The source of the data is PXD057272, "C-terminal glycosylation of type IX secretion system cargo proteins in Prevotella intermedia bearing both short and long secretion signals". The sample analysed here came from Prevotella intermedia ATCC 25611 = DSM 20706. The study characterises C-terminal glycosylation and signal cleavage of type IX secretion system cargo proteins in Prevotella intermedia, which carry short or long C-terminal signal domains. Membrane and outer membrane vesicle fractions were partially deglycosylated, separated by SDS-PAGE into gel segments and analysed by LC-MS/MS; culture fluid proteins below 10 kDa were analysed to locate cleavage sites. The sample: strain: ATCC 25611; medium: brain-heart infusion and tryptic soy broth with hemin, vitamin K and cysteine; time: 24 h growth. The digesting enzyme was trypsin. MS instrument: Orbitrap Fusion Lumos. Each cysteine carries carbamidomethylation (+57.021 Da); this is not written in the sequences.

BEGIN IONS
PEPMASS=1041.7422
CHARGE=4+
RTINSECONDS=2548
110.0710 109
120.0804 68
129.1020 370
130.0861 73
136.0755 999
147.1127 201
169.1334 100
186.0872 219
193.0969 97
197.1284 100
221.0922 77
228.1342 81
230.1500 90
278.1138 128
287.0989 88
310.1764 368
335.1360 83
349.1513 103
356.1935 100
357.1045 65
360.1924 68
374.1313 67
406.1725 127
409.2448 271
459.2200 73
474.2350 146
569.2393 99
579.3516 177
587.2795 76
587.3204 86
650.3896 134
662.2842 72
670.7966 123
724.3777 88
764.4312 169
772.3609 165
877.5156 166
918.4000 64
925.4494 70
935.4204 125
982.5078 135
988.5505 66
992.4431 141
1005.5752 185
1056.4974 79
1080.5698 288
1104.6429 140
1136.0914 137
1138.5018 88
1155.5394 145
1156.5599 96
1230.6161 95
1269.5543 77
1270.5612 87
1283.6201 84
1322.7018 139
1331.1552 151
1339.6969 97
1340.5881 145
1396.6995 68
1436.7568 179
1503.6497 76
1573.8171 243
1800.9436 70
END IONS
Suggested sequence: TKNDGAGQYGYNAYSNGDQPVYNIHNSMVQLNAGIVYK
Confidence in the match: 99%
PTMs: none | Bond coverage: 24 of 37 | Residues the ladder does not order: T1-K2, N3-D4, G5-A6, G7-Q8, Y11-N12, S15-N16, G17-Q19, P20-V21, N23-I24, N26-M28, G34-I35
Peak labels: 110.0710 (immonium H), 129.1020 (y1-H2O), 130.0861 (y1-NH3), 136.0755 (immonium Y), 147.1127 (y1), 169.1334 (PV-CO internal), 186.0872 (GQ internal), 193.0969 (YG-CO internal), 197.1284 (PV internal), 221.0922 (YG internal), 228.1342 (NI internal), 230.1500 (b2), 278.1138 (YN internal), 287.0989 (NDG internal), 310.1764 (y2), 335.1360 (GYN internal), 349.1513 (GQY internal), 356.1935 (QLN internal), 360.1924 (PVY internal), 374.1313 (SNGD internal), 406.1725 (GQYG internal), 409.2448 (y3), 459.2200 (b4), 474.2350 (PVYN internal), 579.3516 (y5), 587.2795 (b6), 587.3204 (PVYNI internal), 650.3896 (y6), 662.2842 (b13-NH3++), 670.7966 (b13++), 724.3777 (PVYNIH internal), 764.4312 (y7), 772.3609 (b8), 877.5156 (y8), 918.4000 (b9-NH3), 935.4204 (b9), 982.5078 (y17++), 988.5505 (y9-NH3), 992.4431 (b10), 1005.5752 (y9), 1080.5698 (y19++), 1104.6429 (y10), 1136.0914 (y20-NH3++), 1230.6161 (y22++), 1269.5543 (b12), 1270.5612 (b12 iso1), 1331.1552 (y24++), 1340.5881 (b13), 1436.7568 (y13), 1503.6497 (b14), 1573.8171 (y14), 1800.9436 (y16)